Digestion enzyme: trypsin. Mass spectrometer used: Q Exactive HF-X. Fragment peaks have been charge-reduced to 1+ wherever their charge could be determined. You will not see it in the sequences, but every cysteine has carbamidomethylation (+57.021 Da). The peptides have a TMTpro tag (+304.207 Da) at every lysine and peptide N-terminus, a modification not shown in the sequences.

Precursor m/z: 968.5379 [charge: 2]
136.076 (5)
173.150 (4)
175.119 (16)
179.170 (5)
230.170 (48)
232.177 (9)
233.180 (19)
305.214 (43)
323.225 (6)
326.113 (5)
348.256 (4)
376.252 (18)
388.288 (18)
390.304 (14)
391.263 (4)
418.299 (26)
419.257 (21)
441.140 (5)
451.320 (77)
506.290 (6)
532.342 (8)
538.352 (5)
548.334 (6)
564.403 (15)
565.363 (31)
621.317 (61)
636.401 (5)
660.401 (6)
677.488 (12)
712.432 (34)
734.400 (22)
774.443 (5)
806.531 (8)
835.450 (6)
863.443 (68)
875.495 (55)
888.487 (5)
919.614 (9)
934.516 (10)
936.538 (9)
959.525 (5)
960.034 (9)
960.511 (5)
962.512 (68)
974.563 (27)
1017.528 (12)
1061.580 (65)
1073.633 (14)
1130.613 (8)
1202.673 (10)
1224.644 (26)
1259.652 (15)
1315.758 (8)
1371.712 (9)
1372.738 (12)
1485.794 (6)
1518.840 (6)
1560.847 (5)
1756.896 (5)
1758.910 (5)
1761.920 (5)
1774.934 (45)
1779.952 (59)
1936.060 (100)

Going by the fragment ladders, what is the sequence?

The precursor's neutral mass is 1935.061 Da, given m/z 968.5379 and charge 2+.

The y series is read from the C-terminus and starts from water plus a proton (19.018):
y1 451.320: +432.302 = K(+304.21)
y2 565.363: +114.043 = N
y3 712.432: +147.069 = F
y4 875.495: +163.063 = Y
y5 974.563: +99.068 = V
y6 1073.633: +99.070 = V
y7 1202.673: +129.040 = E
y8 1315.758: +113.085 = L/I
What remains between the final y ion and the whole peptide (MH+)? 620.31 = a stretch that the mass alone does not identify

b series read N-terminus first; origin at a proton (1.007):
b1 419.257: +418.250 = N with the terminal +304.21
b2 506.290: +87.033 = S
b3 621.317: +115.027 = D
b4 734.400: +113.083 = L/I
b5 863.443: +129.043 = E
b6 962.512: +99.069 = V
b7 1061.580: +99.068 = V
b8 1224.644: +163.064 = Y
b9 1371.712: +147.068 = F
MH+ - H2O - last b ion: 546.35 = possibly K(+304.21) + N (order not shown)

The sequence assigned to this spectrum is NSDIEVVYFNK, and its computed mass is 1935.060 Da. Telling L from I takes more than these masses.

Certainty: confident, 99%
Ions assigned: 136.076 [imm Y]; 305.214 [intact tag]; 391.263 [a1]; 419.257 [b1]; 451.320 [y1]; 506.290 [b2]; 548.334 [y2-NH3]; 565.363 [y2]; 621.317 [b3]; 712.432 [y3]; 734.400 [b4]; 835.450 [a5]; 863.443 [b5]; 875.495 [y4]; 934.516 [a6]; 959.525 [precursor-H2O²⁺]; 960.034 [precursor-H2O²⁺ isotope]; 962.512 [b6]; 974.563 [y5]; 1061.580 [b7]; 1073.633 [y6]; 1202.673 [y7]; 1224.644 [b8]; 1315.758 [y8]; 1371.712 [b9]; 1936.060 [precursor]